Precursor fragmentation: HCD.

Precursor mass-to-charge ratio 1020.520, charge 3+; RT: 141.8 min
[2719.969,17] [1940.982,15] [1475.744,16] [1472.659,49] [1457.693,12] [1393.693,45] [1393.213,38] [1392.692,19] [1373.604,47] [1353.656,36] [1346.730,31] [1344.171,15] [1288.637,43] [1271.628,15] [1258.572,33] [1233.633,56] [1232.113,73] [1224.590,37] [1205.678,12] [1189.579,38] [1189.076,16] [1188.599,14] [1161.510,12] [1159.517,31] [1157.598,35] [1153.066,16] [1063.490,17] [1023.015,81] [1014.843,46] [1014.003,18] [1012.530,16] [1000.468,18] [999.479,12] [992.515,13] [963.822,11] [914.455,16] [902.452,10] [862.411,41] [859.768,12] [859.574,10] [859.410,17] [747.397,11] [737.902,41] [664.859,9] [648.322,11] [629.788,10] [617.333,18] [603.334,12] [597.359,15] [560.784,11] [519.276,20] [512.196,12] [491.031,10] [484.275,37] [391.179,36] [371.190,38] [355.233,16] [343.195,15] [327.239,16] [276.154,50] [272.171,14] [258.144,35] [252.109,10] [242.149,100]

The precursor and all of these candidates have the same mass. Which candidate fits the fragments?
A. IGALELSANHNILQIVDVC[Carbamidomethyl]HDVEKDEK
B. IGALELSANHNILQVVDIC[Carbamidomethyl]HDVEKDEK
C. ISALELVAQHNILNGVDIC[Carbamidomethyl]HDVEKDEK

Choose A, IGALELSANHNILQIVDVC[Carbamidomethyl]HDVEKDEK. How many b and y ions does each candidate match? 25 for A, 21 for B and 9 for C.

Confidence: 99%
Labelled peaks:
242.149: b3+
252.109: int. NH
258.144: y2-H2O+
276.154: y2+
327.239: a4+
355.233: b4+
371.190: int. GALE
391.179: y3+
484.275: b5+
519.276: y4+
560.784: b11++
597.359: b6+
617.333: b12++
629.788: y10++
648.322: y5+
664.859: b13-H2O++
737.902: b14++
747.397: y6+
862.411: y7+
963.822: y25+++
999.479: y8+
1014.843: p-NH3+++
1153.066: y19++
1159.517: y9+
1188.599: y20++
1232.113: y21++
1258.572: y10+
1288.637: y22++
1344.171: y23-H2O++
1346.730: b13+
1373.604: y11+
1392.692: b25++
1472.659: y12+